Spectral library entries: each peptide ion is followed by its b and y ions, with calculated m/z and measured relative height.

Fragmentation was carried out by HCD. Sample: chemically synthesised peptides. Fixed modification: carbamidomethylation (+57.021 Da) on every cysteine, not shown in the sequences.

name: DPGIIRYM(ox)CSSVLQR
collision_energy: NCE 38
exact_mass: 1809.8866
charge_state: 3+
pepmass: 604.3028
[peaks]
175.119,83 "y1"
213.087,81 "b2"
270.108,100 "b3"
303.178,17 "y2"
383.193,7 "b4"
416.262,26 "y3"
515.330,19 "y4"
602.362,40 "y5"
658.316,21 "y10^2"
689.394,31 "y6"
714.858,57 "y11^2"
771.400,19 "y12^2"
799.911,69 "y13^2"
848.437,7 "y14^2"
849.425,31 "y7"
1122.507,5 "b9"
//

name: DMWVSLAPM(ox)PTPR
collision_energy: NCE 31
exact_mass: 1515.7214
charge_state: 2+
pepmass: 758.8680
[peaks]
175.119,2 "y1"
247.075,15 "b2"
272.172,9 "y2"
357.684,3 "y6^2"
433.154,53 "b3"
470.272,13 "y4"
532.222,10 "b4"
619.254,5 "b5"
714.360,100 "y6"
785.397,53 "y7"
803.376,8 "b7"
898.482,24 "y8"
985.514,81 "y9"
1084.582,35 "y10"
//

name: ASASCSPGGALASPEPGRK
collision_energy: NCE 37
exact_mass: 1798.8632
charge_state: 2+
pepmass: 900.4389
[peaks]
159.076,14 "b2"
230.114,5 "b3"
317.146,15 "b4"
457.288,50 "y4"
618.838,13 "y13^2"
662.354,4 "y14^2"
683.383,37 "y6"
770.416,35 "y7"
841.453,33 "y8"
954.537,22 "y9"
1025.574,8 "y10"
1030.462,2 "b12"
1082.595,12 "y11"
1139.617,14 "y12"
1236.670,100 "y13"
1323.702,28 "y14"
1483.732,8 "y15"
1570.764,4 "y16"
//

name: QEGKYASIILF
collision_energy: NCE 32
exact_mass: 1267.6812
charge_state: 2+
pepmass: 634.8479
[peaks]
166.086,100 "y1"
258.108,10 "b2"
279.170,80 "y2"
439.224,17 "b8^2"
443.225,4 "b4"
495.766,5 "b9^2"
677.325,14 "b6"
764.357,20 "b7"
877.441,73 "b8"
990.525,39 "b9"
//

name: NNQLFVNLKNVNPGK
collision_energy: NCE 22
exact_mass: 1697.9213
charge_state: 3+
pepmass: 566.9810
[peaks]
229.093,26 "b2"
301.187,5 "y3"
357.152,18 "b3"
415.230,3 "y4"
435.264,1 "y8^2"
470.236,9 "b4"
492.285,14 "y9^2"
541.819,36 "y10^2"
615.354,92 "y11^2"
617.304,3 "b5"
628.341,6 "y6"
671.896,100 "y12^2"
735.925,87 "y13^2"
792.946,9 "y14^2"
//

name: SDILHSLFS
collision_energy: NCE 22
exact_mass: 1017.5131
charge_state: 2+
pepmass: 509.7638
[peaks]
106.050,58 "y1"
203.066,17 "b2"
253.118,62 "y2"
316.150,10 "b3"
383.708,7 "b7^2"
408.734,7 "y7^2"
429.234,2 "b4"
453.234,3 "y4"
457.243,52 "b8^2"
566.293,8 "b5"
590.293,7 "y5"
653.325,10 "b6"
703.377,21 "y6"
766.409,95 "b7"
816.461,22 "y7"
913.478,100 "b8"
931.488,2 "y8"
//

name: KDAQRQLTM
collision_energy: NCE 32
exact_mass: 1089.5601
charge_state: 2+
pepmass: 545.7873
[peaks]
150.058,19 "y1"
244.129,11 "b2"
251.106,26 "y2"
364.190,12 "y3"
420.738,21 "b7^2"
471.262,23 "b8^2"
648.350,12 "y5"
727.385,7 "b6"
776.408,10 "y6"
840.469,16 "b7"
847.445,61 "y7"
962.472,100 "y8"
//

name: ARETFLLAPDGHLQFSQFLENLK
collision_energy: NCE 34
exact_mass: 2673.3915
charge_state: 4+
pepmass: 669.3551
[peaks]
147.113,17 "y1"
260.197,13 "y2"
359.698,6 "b6^2"
374.240,20 "y3"
416.240,4 "b7^2"
458.236,10 "b4"
503.282,19 "y4"
563.301,3 "y9^2"
591.637,2 "y15^3"
595.309,2 "b16^3"
605.304,58 "b5"
616.366,20 "y5"
654.838,4 "b12^2"
711.380,3 "b13^2"
718.388,100 "b6"
752.401,4 "y12^2"
763.435,22 "y6"
775.410,6 "b14^2"
780.912,7 "y13^2"
831.472,44 "b7"
838.426,6 "y14^2"
843.436,3 "b22^3"
848.944,3 "b15^2"
868.459,2 "y22^3"
886.952,35 "y15^2"
891.493,14 "y7"
892.460,9 "b16^2"
902.509,18 "b8"
922.471,13 "y16^2"
956.489,3 "b17^2"
978.525,11 "y8"
979.013,2 "y17^2"
1125.594,10 "y9"
1253.652,9 "y10"
1366.737,7 "y11"
//